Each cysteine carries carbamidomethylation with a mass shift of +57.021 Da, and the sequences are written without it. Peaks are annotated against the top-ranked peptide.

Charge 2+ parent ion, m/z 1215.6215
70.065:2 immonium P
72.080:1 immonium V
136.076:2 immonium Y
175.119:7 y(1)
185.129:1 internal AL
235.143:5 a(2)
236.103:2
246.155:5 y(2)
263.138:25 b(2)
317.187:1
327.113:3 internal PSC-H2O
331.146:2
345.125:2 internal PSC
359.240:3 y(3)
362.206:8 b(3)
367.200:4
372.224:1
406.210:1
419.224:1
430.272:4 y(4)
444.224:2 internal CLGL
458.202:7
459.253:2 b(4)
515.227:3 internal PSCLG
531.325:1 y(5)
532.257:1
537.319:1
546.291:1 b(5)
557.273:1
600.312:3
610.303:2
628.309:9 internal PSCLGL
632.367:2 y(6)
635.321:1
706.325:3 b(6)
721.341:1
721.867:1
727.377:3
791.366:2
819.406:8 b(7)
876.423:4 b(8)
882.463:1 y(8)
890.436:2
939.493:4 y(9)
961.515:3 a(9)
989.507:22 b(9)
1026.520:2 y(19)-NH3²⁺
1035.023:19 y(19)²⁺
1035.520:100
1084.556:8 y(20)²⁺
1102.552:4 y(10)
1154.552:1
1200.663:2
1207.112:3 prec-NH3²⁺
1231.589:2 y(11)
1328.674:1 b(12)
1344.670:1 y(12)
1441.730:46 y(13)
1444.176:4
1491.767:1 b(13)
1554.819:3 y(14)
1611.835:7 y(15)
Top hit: YVVPSCLGLPLEYGSYTTALAR
Posterior probability: 99%
Modifications: only the fixed ones | Calculated monoisotopic mass: 2429.2301 Da | Error: -0.7 ppm | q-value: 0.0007 | Residues the ladder does not order: Y1-V2, S15-Y16

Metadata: Enzyme used for proteolysis: trypsin. The fragments were produced by CID.